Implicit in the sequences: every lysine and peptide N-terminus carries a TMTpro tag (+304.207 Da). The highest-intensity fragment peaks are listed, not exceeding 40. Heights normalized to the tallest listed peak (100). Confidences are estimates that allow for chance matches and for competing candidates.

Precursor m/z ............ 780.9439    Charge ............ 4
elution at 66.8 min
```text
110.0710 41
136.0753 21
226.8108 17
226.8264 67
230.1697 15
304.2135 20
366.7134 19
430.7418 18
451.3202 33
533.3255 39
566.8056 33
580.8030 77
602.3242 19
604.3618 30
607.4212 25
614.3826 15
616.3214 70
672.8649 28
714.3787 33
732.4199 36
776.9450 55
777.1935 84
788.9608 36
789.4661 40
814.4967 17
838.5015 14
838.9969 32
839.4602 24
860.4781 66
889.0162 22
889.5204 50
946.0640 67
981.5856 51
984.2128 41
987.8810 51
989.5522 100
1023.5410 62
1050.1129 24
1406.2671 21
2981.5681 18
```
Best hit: LDAQQYHALTVGDKGTLSYK - almost certain
Theoretical neutral mass: 3119.7437 Da; Matched intensity: 44%; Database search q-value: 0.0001; Measured neutral mass: 3119.746 Da; Stretches of unproven order: L1-D2, G12-T16, L17-S18
Fragment ions: immonium H (110.0710), immonium Y (136.0753), y1 (451.3202), b2 (533.3255), b7^2 (580.8030), b3 (604.3618), y2 (614.3826), b8^2 (616.3214), b9^2 (672.8649), b10-H2O^2 (714.3787), b4 (732.4199), y9^2 (788.9608), y9^2 M+1 (789.4661), y4 (814.4967), y10^2 (838.5015), b5 (860.4781), y11^2 (889.0162), b6 (1023.5410)

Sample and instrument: The proteins had been digested by trypsin. Source instrument: Orbitrap Fusion Lumos.